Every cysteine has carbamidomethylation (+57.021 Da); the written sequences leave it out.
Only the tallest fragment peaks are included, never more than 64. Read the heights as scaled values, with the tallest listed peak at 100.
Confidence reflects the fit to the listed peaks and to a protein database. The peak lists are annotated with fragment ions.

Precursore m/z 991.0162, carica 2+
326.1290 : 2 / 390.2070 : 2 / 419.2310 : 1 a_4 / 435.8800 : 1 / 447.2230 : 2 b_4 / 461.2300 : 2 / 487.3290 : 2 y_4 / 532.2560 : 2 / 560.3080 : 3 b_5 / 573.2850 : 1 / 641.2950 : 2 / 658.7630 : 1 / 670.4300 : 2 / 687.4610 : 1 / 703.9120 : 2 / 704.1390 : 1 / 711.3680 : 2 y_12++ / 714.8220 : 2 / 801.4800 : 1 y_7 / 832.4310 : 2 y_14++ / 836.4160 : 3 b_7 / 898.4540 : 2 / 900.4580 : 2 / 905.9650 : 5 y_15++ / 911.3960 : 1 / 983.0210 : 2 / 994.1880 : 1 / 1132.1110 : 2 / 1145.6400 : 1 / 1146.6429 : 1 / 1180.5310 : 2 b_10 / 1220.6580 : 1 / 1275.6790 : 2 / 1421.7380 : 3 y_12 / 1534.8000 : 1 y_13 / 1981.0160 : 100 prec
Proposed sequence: AVFEIFENETDAKNIIK
P(correct): 0.90
Mods: none | Elemental formula: C90H141N21O29 | Mass error: -1.3 ppm | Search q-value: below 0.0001 | Residues whose order the peaks leave open: A1-V2, F6-E7, N8-T10, D11-K13, N14-K17

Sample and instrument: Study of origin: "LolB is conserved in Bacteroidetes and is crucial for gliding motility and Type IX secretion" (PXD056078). Biological source: Flavobacterium johnsoniae. The digest was prepared with trypsin. Instrument used: timsTOF Pro.